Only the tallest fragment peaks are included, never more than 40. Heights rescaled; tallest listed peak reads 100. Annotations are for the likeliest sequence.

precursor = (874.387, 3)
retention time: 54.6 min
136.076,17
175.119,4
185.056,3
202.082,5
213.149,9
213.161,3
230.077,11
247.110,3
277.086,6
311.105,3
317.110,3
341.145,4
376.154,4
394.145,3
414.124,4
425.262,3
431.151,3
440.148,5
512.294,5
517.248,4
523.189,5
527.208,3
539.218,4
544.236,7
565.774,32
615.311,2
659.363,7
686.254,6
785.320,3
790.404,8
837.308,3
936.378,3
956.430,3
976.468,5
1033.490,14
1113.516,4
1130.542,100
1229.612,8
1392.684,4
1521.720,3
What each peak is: y1 (175.119) | y3 (425.262) | y4 (512.294) | y5 (659.363) | y6 (790.404) | y8 (976.468) | y9 (1033.490) | y9++ (517.248) | y10 (1130.542) | y10++ (565.774) | y11 (1229.612) | y11++ (615.311) | y12 (1392.684) | y13 (1521.720) | b2 (230.077) | b3 (317.110) | b4 (431.151) | b5 (544.236) | y10-NH3 (1113.516) | b4-NH3 (414.124) | b5-NH3 (527.208) | b7-NH3 (837.308) | b8-NH3 (936.378) | a2 (202.082) | M[Oxidation]V internal (247.110) | M[Oxidation]E internal (277.086) | YM[Oxidation] internal (311.105) | PGGE internal (341.145) | VM[Oxidation]E internal (376.154) | M[Oxidation]VM[Oxidation] internal (394.145) | M[Oxidation]EY internal (440.148) | M[Oxidation]VM[Oxidation]E internal (523.189) | VM[Oxidation]EY internal (539.218) | imm. Y (136.076)
Sequence: DNSNLYM[Oxidation]VM[Oxidation]EYVPGGEMFSHLR
Reliability: very strong, 99%
Other contenders: none
Modifications: oxidation on M7 and oxidation on M9; Molecular formula: C113H169N29O37S3; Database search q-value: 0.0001

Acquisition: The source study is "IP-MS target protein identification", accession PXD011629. The sample: material: SDS-PAGE gel band of immunoprecipitate; treatment: immunoprecipitation with monoclonal antibody; extract: antibody pull-down, in-gel digest. Cleavage enzyme: trypsin. Note that fragmentation was by HCD.